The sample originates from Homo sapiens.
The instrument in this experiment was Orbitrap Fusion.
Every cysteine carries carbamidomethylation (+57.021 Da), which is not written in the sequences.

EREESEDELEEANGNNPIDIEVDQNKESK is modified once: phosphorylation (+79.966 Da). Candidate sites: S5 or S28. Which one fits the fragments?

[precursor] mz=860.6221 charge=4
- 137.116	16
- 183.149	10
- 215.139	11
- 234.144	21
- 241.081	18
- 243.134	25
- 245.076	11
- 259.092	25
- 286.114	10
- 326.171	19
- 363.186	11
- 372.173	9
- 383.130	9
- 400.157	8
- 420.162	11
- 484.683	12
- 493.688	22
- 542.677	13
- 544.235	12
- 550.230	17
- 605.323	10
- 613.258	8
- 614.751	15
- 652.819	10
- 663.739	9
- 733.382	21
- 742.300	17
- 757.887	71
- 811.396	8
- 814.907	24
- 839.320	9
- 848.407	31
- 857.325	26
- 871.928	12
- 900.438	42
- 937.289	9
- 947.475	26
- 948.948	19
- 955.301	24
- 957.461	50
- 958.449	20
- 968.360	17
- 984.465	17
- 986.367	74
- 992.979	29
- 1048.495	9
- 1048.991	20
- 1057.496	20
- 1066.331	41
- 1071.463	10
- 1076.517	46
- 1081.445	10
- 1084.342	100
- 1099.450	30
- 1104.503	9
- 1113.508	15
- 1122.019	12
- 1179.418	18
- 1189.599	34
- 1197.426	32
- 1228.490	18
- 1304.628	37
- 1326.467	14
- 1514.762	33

The modification is assigned to S5: EREES(+79.97)EDELEEANGNNPIDIEVDQNKESK. Ion(s) y13++ at 757.887, y17++ at 957.461 and b8 at 1084.342: match for S5, no match for S28.

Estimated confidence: 0.99
Fragment annotation: 215.139 = internal EL-CO; 234.144 = y2; 241.081 = internal EE-H2O; 243.134 = internal EL; 245.076 = internal ED; 259.092 = internal EE; 286.114 = internal NGN; 326.171 = internal PID; 363.186 = y3; 372.173 = internal ELE; 400.157 = internal NGNN; 493.688 = b8-H3PO4++; 542.677 = b8++; 544.235 = b4; 550.230 = b9-H3PO4++; 605.323 = y5; 613.258 = b5-H3PO4; 614.751 = b10-H3PO4++; 652.819 = y11++; 663.739 = b10++; 733.382 = y6; 742.300 = b6-H3PO4; 757.887 = y13++; 814.907 = y14++; 848.407 = y7; 857.325 = b7-H3PO4; 871.928 = y15++; 900.438 = y16++; 937.289 = b7-H2O; 947.475 = y8; 948.948 = y17-NH3++; 955.301 = b7; 957.461 = y17++; 984.465 = y18-NH3++; 986.367 = b8-H3PO4; 992.979 = y18++; 1048.495 = y19-H2O++; 1048.991 = y19-NH3++; 1057.496 = y19++; 1066.331 = b8-H2O; 1076.517 = y9; 1084.342 = b8; 1099.450 = b9-H3PO4; 1113.508 = y20-NH3++; 1122.019 = y20++; 1179.418 = b9-H2O; 1189.599 = y10; 1197.426 = b9; 1228.490 = b10-H3PO4; 1304.628 = y11; 1326.467 = b10; 1514.762 = y13